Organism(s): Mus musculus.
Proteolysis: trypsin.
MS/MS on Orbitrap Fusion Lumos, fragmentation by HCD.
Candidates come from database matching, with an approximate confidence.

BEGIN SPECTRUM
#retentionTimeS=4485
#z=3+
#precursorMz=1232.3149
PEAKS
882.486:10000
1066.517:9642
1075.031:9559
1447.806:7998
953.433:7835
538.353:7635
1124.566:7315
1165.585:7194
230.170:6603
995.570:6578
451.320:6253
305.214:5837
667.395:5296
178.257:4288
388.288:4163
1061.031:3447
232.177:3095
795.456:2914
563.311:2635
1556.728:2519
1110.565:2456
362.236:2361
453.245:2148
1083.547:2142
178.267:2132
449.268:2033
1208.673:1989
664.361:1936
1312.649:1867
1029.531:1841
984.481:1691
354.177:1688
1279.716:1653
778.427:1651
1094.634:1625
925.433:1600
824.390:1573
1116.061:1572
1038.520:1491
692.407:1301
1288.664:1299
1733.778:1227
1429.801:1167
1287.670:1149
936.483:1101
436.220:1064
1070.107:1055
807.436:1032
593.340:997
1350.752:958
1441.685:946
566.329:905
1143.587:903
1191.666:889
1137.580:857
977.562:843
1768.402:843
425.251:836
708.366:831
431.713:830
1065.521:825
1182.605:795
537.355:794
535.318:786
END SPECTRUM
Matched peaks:
451.320,y1 +K(+304.21)
538.353,y2 +S
667.395,y3 +E
795.456,y4 +Q
882.486,y5 +S
995.570,y6 +L
1094.634,y7 +V
1208.673,y8 +N
1279.716,y9 +A
1350.752,y10 +A
1447.806,y11 +P
1070.107,y14(2+) +C(+57.02)K(+304.21)V
362.236,b1 +(+304.21)-G
449.268,b2 +S
563.311,b3 +N
664.361,b4 +T
824.390,b5 +C(+57.02)
953.433,b6 +E
1066.517,b7 +L
1165.585,b8 +V
1312.649,b9 +F
1441.685,b10 +E
1556.728,b11 +D
1075.031,b13(2+) +C(+57.02)K(+304.21)
1124.566,b14(2+) +V
778.427,y4-NH3
977.562,y6-H2O
1429.801,y11-H2O
1116.061,b14-NH3(2+)
535.318,a3
925.433,a6
1038.520,a7
354.177,internal-PAAN
453.245,internal-PAANV
566.329,internal-PAANVL
593.340,internal-C(+57.02)K(+304.21)
692.407,internal-C(+57.02)K(+304.21)V
708.366,internal-DC(+57.02)K(+304.21)
807.436,internal-DC(+57.02)K(+304.21)V
305.214,intact tag
Putative IDs:
1. (+304.21)-GSNTC(+57.02)ELVFEDC(+57.02)K(+304.21)VPAANVLSQESK(+304.21): secure
Mods: a TMTpro tag on the N-terminus, carbamidomethylation on C5, carbamidomethylation on C12, a TMTpro tag on K13 and a TMTpro tag on K25
Molecular formula: C140[13C]21H263N35[15N]6O52S2
Precursor error: +1.8 ppm
Protein match: Isovaleryl-CoA dehydrogenase, mitochondrial (Ivd, Q9JHI5)
Protein positions: 248-272
Protein's organism: Mus musculus
Observed mass: 3693.923 Da